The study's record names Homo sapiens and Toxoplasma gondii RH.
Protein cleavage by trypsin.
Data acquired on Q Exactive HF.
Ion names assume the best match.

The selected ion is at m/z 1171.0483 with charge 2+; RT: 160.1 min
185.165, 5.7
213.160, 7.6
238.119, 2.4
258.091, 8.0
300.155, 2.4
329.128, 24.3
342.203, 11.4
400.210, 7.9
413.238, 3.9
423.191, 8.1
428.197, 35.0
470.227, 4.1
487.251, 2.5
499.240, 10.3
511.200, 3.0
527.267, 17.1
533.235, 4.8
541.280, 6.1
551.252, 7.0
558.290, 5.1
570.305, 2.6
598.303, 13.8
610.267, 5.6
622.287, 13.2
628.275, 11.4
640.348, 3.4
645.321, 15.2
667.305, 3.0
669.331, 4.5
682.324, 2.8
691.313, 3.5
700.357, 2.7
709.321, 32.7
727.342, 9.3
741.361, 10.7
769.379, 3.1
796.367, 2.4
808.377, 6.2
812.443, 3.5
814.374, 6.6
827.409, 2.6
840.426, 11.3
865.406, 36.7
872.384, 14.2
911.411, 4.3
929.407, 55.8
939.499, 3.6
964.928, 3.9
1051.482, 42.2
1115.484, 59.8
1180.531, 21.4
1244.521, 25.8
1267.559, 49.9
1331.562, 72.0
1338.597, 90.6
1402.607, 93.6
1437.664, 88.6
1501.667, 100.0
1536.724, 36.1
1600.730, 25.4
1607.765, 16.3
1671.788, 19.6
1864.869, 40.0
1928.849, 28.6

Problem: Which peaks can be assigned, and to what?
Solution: 1501.667 [y13], 1402.607 [y12], 1338.597 [y12-CH4SO], 1437.664 [y13-CH4SO], 1331.562 [y11], 1115.484 [y9], 929.407 [y8], 1267.559 [y11-CH4SO], 1051.482 [y9-CH4SO], 865.406 [y8-CH4SO], 428.197 [int. PC(+57.02)AV], 709.321 [y6], 1928.849 [y17], 1244.521 [y10], 1600.730 [y14], 329.128 [int. APC(+57.02)], 1180.531 [y10-CH4SO], 1671.788 [y15], 527.267 [int. PC(+57.02)AVV], 1607.765 [y15-CH4SO], 645.321 [y6-CH4SO], 872.384 [y7], 598.303 [int. PC(+57.02)AVVA], 622.287 [y5], 342.203 [b3], 840.426 [b8], 741.361 [b7], 423.191 [y3], 258.091 [int. PC(+57.02)], 213.160 [b2], 551.252 [y4], 185.165 [a2], 558.290 [y5-CH4SO], 533.235 [y4-H2O], 413.238 [b4], 964.928 [y17 2+], 939.499 [b9], 691.313 [y6-H2O], 487.251 [y4-CH4SO], 300.155 [int. VEA]

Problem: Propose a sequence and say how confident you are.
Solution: LVEAPC(+57.02)AVVASEWGYSAQM(+15.99)EK, very strong

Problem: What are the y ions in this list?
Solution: y3, y4, y5, y6, y7, y8, y9, y10, y11, y12, y13, y14, y15 and y17.

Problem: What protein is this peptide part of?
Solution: Heat shock protein 90, putative (BN1205_104350, B9QJS4, Toxoplasma gondii), residues 687 to 707.